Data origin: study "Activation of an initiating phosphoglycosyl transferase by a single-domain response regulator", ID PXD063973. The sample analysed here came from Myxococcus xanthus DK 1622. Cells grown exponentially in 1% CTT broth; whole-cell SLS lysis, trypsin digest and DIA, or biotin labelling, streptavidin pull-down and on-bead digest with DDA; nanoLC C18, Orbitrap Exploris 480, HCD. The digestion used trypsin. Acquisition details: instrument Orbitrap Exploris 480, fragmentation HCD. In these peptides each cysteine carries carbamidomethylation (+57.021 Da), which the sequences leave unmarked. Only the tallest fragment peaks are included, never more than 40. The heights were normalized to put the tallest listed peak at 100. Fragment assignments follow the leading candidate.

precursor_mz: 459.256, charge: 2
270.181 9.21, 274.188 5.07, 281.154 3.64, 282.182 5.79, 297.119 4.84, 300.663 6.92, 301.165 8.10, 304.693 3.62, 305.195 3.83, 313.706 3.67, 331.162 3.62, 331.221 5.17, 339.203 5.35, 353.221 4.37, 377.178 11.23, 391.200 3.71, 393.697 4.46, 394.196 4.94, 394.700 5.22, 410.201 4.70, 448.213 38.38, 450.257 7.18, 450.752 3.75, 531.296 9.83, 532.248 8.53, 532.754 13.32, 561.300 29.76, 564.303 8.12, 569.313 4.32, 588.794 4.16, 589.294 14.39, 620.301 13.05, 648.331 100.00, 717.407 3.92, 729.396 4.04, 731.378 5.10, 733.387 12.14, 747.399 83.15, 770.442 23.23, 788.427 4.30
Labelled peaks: 377.18 = y3 +SDR | 448.21 = y4 +A | 561.30 = y5 +L | 281.15 = y5(2+) | 648.33 = y6 +S | 747.40 = y7 +V | 270.18 = b3 +AVV | 729.40 = y7-H2O | 339.20 = b4-H2O
Top candidate: AVVSLASDR
Certainty: 99%
Elemental formula: C38H68N12O14
Theoretical neutral mass: 916.4978 Da
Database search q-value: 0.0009
Protein match: NAD dependent epimerase/dehydratase family protein (MXAN_4370, Q1D480)
Residues: 226-234
Taxon: Myxococcus xanthus
Measured neutral mass: 916.497 Da
Order not shown by the fragments: A1-V2, S7-R9